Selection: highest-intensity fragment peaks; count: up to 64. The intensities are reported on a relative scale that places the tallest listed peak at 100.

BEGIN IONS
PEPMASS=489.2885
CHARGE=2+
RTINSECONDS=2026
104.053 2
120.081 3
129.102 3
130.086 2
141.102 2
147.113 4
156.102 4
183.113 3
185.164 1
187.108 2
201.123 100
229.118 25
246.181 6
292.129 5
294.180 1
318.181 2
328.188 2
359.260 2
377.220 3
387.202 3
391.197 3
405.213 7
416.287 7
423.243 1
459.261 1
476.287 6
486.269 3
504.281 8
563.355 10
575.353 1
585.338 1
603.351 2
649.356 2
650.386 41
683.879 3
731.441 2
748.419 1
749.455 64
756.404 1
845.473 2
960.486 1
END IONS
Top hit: DIVSFGLVK (near certain)
Elemental formula: C46H76N10O13 | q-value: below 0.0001 | Protein: Iron-sulfur cluster carrier protein (Amuc_2037, B2UP76) | Location: 27-35 | Organism: Akkermansia muciniphila | Observed mass: 976.562 Da
Matched peaks: 120.08 -> immonium F | 129.10 -> y1-H2O | 130.09 -> y1-NH3 | 147.11 -> y1 | 187.11 -> int(VS) | 201.12 -> a2 | 229.12 -> b2 | 246.18 -> y2 | 292.13 -> int(SFG) | 318.18 -> int(FGL) | 328.19 -> b3 | 391.20 -> int(VSFG) | 405.21 -> int(SFGL) | 416.29 -> y4 | 563.36 -> y5 | 650.39 -> y6 | 731.44 -> y7-H2O | 749.46 -> y7

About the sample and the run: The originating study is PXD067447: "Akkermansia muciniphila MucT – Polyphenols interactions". The sample analysed here came from Akkermansia muciniphila ATCC BAA-835. Experimental condition: strain: MucT (ATCC BAA-835); material: cells; medium: basal medium; treatment: vehicle control; time: 21 h. Proteins were digested with trypsin. Acquired on Orbitrap Exploris 480 with HCD.